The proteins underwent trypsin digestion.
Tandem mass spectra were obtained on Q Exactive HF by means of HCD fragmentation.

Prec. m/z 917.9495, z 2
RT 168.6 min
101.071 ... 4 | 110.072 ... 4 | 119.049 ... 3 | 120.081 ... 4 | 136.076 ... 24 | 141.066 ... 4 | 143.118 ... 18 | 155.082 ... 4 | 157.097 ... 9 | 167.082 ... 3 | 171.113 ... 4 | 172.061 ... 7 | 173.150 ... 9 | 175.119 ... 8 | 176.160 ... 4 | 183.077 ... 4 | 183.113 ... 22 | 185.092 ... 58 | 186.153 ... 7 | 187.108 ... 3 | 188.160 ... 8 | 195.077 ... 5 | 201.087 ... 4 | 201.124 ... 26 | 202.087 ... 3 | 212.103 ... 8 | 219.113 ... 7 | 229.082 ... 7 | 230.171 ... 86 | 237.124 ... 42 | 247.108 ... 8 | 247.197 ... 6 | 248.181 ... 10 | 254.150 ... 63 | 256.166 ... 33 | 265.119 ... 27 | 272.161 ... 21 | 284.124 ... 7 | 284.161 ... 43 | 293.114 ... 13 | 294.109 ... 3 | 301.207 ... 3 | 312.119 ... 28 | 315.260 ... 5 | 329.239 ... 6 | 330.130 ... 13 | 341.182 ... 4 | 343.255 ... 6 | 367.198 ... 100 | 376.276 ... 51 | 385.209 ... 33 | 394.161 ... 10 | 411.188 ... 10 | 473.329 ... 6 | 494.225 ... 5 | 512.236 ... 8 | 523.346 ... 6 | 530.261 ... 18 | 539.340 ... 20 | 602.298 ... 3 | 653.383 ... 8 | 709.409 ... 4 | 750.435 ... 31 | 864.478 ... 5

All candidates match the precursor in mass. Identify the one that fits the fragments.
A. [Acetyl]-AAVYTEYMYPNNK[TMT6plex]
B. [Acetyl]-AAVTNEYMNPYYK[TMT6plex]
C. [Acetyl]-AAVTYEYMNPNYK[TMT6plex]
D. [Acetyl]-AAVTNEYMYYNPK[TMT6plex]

[Acetyl]-AAVTYEYMNPNYK[TMT6plex] (C).

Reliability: secure, 99%
Interpreted peaks: 376.276 y1 +K[TMT6plex] | 539.340 y2 +Y | 653.383 y3 +N | 750.435 y4 +P | 864.478 y5 +N | 185.092 b2 +[Acetyl]-AA | 284.161 b3 +V | 385.209 b4 +T | 167.082 b2-H2O | 367.198 b4-H2O | 530.261 b5-H2O | 157.097 a2 | 256.166 a3 | 143.118 int AV-CO | 171.113 int AV | 183.113 int VT-H2O | 201.124 int VT | 212.103 int NP | 237.124 int TY-CO | 247.108 int TY-H2O | 254.150 int AVT-H2O | 265.119 int TY | 272.161 int AVT | 293.114 int YE | 394.161 int TYE | 136.076 imm Y | 230.171 cleaved tag